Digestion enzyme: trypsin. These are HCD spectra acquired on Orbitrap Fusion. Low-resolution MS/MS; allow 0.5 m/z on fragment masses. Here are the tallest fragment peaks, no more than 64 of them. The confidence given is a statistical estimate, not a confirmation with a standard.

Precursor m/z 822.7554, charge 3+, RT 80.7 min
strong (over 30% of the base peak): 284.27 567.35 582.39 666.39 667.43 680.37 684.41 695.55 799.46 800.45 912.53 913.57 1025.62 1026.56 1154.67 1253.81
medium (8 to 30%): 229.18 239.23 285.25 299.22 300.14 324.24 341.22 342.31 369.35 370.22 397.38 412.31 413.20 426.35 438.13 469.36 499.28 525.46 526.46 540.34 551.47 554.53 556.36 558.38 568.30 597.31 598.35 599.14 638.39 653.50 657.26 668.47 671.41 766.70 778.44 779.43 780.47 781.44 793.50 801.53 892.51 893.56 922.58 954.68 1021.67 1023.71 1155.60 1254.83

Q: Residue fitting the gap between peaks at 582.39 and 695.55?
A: Observed difference: 113.16. Matching residue: leucine or isoleucine (L/I). Residue mass: 113.08.

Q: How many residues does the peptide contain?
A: Number of residues: 25.

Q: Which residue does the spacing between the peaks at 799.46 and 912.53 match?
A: For a gap of 113.07, the match is leucine or isoleucine (L/I), with residue mass 113.08.

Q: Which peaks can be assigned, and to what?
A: {"284.27": "b3+", "799.46": "y7+", "912.53": "y8+", "666.39": "y6-H2O+", "1154.67": "y10+", "1025.62": "y9+", "800.45": "y7+ iso1", "1026.56": "y9+ iso1", "913.57": "y8+ iso1", "684.41": "y6+", "582.39": "b7+", "1253.81": "y11+", "695.55": "b8+", "1155.60": "y10+ iso1", "556.36": "y5+", "554.53": "a7+", "766.70": "b9+", "397.38": "b4+", "499.28": "y4+", "525.46": "b6+", "1023.71": "b12-H2O+", "1254.83": "y11+ iso1", "657.26": "b15++", "781.44": "y7-H2O+", "954.68": "b11+"}

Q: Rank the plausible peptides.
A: VAIIGAGLAGMSTAVELLDQGHEVD
Match probability: 0.99